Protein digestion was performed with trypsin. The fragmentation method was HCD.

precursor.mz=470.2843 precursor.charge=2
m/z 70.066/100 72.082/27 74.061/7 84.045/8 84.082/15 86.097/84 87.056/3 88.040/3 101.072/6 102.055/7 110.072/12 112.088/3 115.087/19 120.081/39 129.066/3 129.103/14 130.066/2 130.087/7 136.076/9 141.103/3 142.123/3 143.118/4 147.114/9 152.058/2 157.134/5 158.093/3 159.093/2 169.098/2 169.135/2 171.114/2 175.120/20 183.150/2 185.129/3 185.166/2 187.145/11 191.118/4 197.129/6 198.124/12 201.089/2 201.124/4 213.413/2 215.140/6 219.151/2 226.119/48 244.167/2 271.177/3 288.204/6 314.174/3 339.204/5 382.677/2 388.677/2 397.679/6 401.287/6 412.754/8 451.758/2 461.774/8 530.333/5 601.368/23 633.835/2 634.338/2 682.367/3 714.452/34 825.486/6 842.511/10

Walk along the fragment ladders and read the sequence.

The neutral mass calculated from the precursor m/z 470.2843 and charge 2+ is 938.554 Da.

Beginning at water plus a proton (19.018), read the y ions from the C-terminus:
y1 175.120: +156.102 = R
y2 288.204: +113.084 = L/I
y3 401.287: +113.083 = L/I
y4 530.333: +129.046 = E
y5 601.368: +71.035 = A
y6 714.452: +113.084 = L/I
y7 842.511: +128.059 = Q
What remains between the final y ion and the whole peptide (MH+)? 97.05 = P

b ions, from the N-terminus, starting at a proton (1.007):
b2 226.119: +225.112 = tentatively P + Q, order unknown
b3 339.204: +113.085 = L/I

Match = PQIAEIIR, mass (calc.) = 938.555 Da. The masses do not tell L from I, so that choice is not read from the ladders.

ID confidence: 99%
Labelled peaks: 70.066 is imm. P, 86.097 is imm. L/I, 226.119 is b2, 714.452 is y6, 601.368 is y5, 175.120 is y1, 198.124 is a2, 842.511 is y7, 84.045 is imm. E-18, 412.754 is y7-18(2+), 461.774 is prec-17(2+), 102.055 is imm. E, 825.486 is y7-17, 401.287 is y3, 101.072 is imm. Q, 288.204 is y2, 530.333 is y4, 339.204 is b3, 157.134 is int. IA-28, 158.093 is y1-17, 271.177 is y2-17, 112.088 is imm. R-17, 314.174 is int. IAE, 185.129 is int. IA, 201.089 is int. AE